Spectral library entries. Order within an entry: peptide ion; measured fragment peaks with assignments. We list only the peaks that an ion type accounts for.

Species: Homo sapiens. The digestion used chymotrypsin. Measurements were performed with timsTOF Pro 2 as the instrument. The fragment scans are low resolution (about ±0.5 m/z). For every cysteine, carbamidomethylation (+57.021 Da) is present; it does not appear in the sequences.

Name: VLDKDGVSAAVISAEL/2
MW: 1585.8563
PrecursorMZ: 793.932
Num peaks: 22
401.24 32 y4-H2O+
419.24 38 y4+
478.79 36 b10++
528.32 100 b11++
532.32 61 y5+
571.34 20 b5+
584.86 41 b12++
628.36 32 b6+
631.39 22 y6+
684.42 19 y7-H2O+
699.42 12 a7+
727.41 29 b7+
728.41 78 b15++
784.94 23 p-H2O++
860.48 13 y9+
956.51 83 b10+
957.49 12 b10+ iso1
1055.56 80 b11+
1056.55 21 b11+ iso1
1168.64 33 b12+
1255.65 18 b13+
1256.66 13 b13+ iso1
Match confidence: 99%

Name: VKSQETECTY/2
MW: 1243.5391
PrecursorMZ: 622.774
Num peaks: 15
283.16 29 y2+
443.19 51 y3+
572.23 12 y4+
572.33 53 b5+
613.79 14 p-H2O++
655.36 11 b6-H2O+
673.26 38 y5+
673.37 26 b6+
784.39 11 b7-H2O+
802.40 100 y6+ or b7+
944.41 10 b8-H2O+
962.43 55 b8+
1046.43 13 b9-NH3+
1063.45 26 b9+
1064.47 22 b9+ iso1
Match confidence: 99%

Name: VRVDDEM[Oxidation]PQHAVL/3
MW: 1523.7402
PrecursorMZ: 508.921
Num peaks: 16
327.19 13 a3+
332.73 12 y6++
355.28 11 b3+
439.25 17 y4+
470.30 26 b4+
567.31 16 y5+
585.32 33 b5+
585.82 16 y10++
612.30 44 b10++
647.81 97 b11++
664.40 89 y6+
665.39 35 y6+ iso1
697.35 81 b12++
714.35 100 b6+
715.36 52 b6+ iso1
861.39 15 b7+
Match confidence: 99%

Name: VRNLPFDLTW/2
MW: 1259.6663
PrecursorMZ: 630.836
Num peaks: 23
205.13 7 y1+
288.21 7 y2-H2O+
306.18 26 y2+
370.25 9 b3+
421.76 25 b7++
455.34 17 a4+
478.30 23 b8++
483.33 30 b4+
528.82 43 b9++
534.31 9 y4+
580.38 8 b5+
621.85 44 p-H2O++
681.34 9 y5+
727.44 14 b6+
728.45 6 b6+ iso1
778.38 10 y6+
842.46 92 b7+
843.46 30 b7+ iso1
955.53 100 b8+
956.54 45 b8+ iso1
1028.60 6 a9+
1056.57 75 b9+
1057.58 44 b9+ iso1
Match confidence: 99%

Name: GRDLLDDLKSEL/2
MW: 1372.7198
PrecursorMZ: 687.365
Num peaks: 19
243.17 9 y2-H2O+
329.19 5 b3+
476.30 12 y4+
555.35 14 b5+
557.32 19 b10++
571.38 6 y5-H2O+
589.38 34 y5+
621.84 74 b11++
642.40 14 a6+
670.37 36 b6+
678.38 14 p-H2O++
704.39 7 y6+
785.39 100 b7+
786.39 33 b7+ iso1
802.41 6 y7-NH3+
898.47 56 b8+
899.48 19 b8+ iso1
915.49 8 y8-NH3+
1026.55 8 b9+
Match confidence: 95%
Other possibilities: GRDLIDDLKSEL (5%)

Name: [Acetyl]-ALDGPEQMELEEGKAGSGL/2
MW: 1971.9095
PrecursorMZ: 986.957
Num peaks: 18
532.34 76 y6+
533.33 31 y6+ iso1
572.28 21 y7-NH3+
589.35 100 y7+
625.31 20 b6+
718.39 69 y8+
719.39 29 y8+ iso1
816.39 28 y16++
829.39 28 y9-H2O+
884.36 23 b8+
921.43 22 b18++ or y18-H2O++
930.43 88 y18++
960.50 48 y10+
977.97 38 p-H2O++
1013.42 28 b9+
1089.53 31 y11+
1126.49 40 b10+
1220.54 25 y12+
Match confidence: 99%